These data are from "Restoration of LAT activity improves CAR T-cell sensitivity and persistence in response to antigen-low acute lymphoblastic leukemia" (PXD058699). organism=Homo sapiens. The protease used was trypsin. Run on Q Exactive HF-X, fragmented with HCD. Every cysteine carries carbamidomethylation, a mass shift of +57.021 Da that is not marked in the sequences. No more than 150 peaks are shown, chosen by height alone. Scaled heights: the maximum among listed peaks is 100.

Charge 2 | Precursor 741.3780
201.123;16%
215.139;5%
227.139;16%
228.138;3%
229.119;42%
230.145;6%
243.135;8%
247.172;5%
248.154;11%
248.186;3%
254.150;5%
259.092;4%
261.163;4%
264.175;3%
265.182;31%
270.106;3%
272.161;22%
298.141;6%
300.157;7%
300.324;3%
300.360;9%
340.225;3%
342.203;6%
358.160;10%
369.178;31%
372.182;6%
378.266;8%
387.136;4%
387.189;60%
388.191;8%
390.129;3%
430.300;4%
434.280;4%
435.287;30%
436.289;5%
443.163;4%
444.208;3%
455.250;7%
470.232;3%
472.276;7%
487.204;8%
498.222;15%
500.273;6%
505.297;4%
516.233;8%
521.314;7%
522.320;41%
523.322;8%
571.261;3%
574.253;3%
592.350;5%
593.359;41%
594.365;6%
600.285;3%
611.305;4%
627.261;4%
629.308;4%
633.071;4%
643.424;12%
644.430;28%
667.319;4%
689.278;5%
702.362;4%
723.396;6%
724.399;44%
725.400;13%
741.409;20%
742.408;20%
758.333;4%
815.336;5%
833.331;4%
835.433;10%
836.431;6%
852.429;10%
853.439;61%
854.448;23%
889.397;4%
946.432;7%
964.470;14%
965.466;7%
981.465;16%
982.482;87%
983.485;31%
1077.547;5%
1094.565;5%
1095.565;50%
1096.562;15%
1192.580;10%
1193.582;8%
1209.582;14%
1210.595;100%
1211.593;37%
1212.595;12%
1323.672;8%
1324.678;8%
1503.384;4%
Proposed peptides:
1. SAIDLEEMASGLNK(+4), 0.99
Calculated mass: 1480.7381 Da | From protein: Signal recognition particle subunit SRP54 (SRP54, P61011) | Species: Homo sapiens | Precursor neutral mass: 1480.741 Da | Residues whose order the peaks leave open: S1-A2, N13-K14
Assigned peaks: y11 1210.595 | y9 982.482 | y8 853.439 | b4 387.189 | y10 1095.565 | y7 724.399 | int ID 229.119 | y6 593.359 | y5 522.320 | y11 M+1 1211.593 | y9 M+1 983.485 | b4-H2O 369.178 | y2 265.182 | y4 435.287 | y8 M+1 854.448 | b3 272.161 | int ID-CO 201.123 | y10 M+1 1096.562 | y9-H2O 964.470 | y7 M+1 725.400 | y11 M+2 1212.595 | y2-NH3 248.154 | y8-H2O 835.433 | y11-H2O 1192.580 | int DLE 358.160 | y5 M+1 523.322 | b4 M+1 388.191 | y12 1323.672 | y3 378.266 | int DLEE 487.204 | y12 M+1 1324.678 | y11-H2O M+1 1193.582 | int LE 243.135 | y9-H2O M+1 965.466 | a5 472.276 | int AID 300.157 | y6 M+1 594.365 | b5 500.273 | y8-H2O M+1 836.431 | int IDL 342.203 | int LE-CO 215.139 | y10-H2O 1077.547 | b3-H2O 254.150 | y4 M+1 436.289 | y2-H2O 247.172 | b6-H2O 611.305 | b8 889.397 | int EE 259.092 | y5-NH3 505.297